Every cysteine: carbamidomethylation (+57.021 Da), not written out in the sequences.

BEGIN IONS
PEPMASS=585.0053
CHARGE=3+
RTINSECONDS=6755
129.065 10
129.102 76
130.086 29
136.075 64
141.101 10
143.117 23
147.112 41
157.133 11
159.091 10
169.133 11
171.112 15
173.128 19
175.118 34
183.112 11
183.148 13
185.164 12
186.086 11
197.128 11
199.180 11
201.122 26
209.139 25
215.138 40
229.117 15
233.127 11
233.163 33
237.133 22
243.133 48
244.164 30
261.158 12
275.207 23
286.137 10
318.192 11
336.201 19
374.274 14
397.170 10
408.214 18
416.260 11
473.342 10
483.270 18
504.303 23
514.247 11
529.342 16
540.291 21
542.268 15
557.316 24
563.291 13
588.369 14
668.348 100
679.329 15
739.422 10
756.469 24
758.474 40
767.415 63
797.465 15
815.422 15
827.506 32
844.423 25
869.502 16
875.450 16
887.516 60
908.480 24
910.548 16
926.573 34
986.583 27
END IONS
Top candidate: HVVFGQVVEGLDVVKK
Posterior probability: 99%
PTMs: none | Calculated monoisotopic mass: 1751.9934 Da | Bond coverage: 13 of 15 | Protein's organism: Sparus aurata | Stretches of unproven order: H1-V2, G10-L11
Ions assigned: 668.348 b6; 129.102 y1-H2O; 767.415 b7; 887.516 y8; 147.112 y1; 758.474 y7; 130.086 y1-NH3; 986.583 y9; 209.139 a2; 275.207 y2; 237.133 b2; 540.291 b5; 336.201 b3; 483.270 b4; 869.502 y8-H2O; 374.274 y3; 588.369 y5; 318.192 b3-H2O; 286.137 internal-VEG; 473.342 y4; 739.422 a7

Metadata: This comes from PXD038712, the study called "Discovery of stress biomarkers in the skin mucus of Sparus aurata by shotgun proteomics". This one is from Sparus aurata. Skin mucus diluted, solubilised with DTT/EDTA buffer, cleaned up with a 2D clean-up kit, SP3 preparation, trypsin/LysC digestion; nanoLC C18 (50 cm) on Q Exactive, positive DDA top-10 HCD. Sample conditions: material: skin mucus; treatment: hypoxia. Proteolysis was carried out with trypsin. Source instrument: Q Exactive.